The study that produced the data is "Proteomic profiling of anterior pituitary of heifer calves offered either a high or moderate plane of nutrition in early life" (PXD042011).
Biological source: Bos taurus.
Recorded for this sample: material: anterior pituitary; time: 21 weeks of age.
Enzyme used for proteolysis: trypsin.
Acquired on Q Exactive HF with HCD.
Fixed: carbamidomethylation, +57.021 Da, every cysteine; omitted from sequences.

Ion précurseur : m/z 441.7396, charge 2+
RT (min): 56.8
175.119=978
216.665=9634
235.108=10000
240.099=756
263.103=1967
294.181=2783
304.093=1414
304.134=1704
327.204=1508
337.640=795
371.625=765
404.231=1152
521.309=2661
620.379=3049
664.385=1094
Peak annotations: {"y2 +FK": 294.181, "y4 +VQ": 521.309, "y5 +V": 620.379, "b2 +DF": 263.103, "y3-H2O": 404.231, "a2": 235.108, "int. VVQ": 327.204}
Call: DFVVQFK, good, 95%
Elemental formula: C43H63N9O11
Precursor error: -0.1 ppm
Cleavages seen: 3 of 6
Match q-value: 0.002
Observed mass: 881.465 Da
Order not shown by the fragments: D1-F2, V4-Q5, F6-K7